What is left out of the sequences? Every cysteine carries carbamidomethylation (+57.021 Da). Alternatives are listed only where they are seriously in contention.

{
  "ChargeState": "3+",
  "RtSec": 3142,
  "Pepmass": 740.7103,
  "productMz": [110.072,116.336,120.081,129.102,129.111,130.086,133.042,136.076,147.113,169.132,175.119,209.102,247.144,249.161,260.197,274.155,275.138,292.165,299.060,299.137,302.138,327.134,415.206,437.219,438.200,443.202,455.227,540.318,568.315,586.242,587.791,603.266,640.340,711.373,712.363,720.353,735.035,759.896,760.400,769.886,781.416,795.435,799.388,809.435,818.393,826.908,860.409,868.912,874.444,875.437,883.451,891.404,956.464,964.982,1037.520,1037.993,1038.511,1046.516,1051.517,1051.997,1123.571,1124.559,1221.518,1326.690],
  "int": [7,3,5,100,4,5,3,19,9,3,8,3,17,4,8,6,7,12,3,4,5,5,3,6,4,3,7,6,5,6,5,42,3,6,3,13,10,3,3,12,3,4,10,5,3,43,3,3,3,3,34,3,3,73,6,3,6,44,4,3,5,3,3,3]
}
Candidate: KYYINVCRPLNPVPGCNR
Conf.: very strong, 99%
Could also be: none found
Molecular formula: C97H154N30O26S2 | Precursor error: -0.1 ppm | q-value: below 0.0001 | Taxon: Homo sapiens | Precursor neutral mass: 2219.109 Da | Stretches of unproven order: P9-N11, P14-N17
Fragment matches: y16^2 at 964.982; y17^2 at 1046.516; y14^2 at 826.908; y5 at 603.266; y15^2 at 883.451; imm Y at 136.076; y12^2 at 720.353; y13^2 at 769.886; b2 at 292.165; precursor-NH3^3 at 735.035; y7 at 799.388; y1 at 175.119; b3 at 455.227; b2-NH3 at 275.138; y5-NH3 at 586.242; a4 at 540.318; b3-H2O at 437.219; b11^2 at 711.373; b2-H2O at 274.155; y10 at 1123.571; b13^2 at 809.435; y5^2 at 302.138; internal-YY at 327.134; b4 at 568.315; b3-NH3 at 438.200; internal-YY-CO at 299.137; y14-NH3^2 at 818.393; y11^2 at 640.340; y16-NH3^2 at 956.464; b12^2 iso1 at 760.400; y17-NH3^2 at 1037.993; b6 at 781.416; imm C(cam) at 133.042; b12^2 at 759.896

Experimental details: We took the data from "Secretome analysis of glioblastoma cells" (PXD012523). Organism of origin: Homo sapiens. The study asks which proteins glioblastoma cells secrete under hypoxia in a PERK-dependent way. Conditioned serum-free media from LN308 cells were collected after 72 h under hypoxia or normoxia, with or without the PERK inhibitor GSK2606414, and analysed by label-free shotgun proteomics. Conditioned medium filtered and concentrated (10 kDa), ethanol-precipitated, trypsin in-solution digest, SPE desalting; 1 µg peptide on nano-RSLC C18 50 cm, 180 min gradient, Q Exactive Plus, DDA top15 HCD. Sample conditions: strain: LN308 glioblastoma cell line; material: conditioned medium (secretome); medium: serum-free DMEM; extract: ethanol-precipitated proteins, tryptic digest. Cleaved with trypsin. Fragmentation: HCD.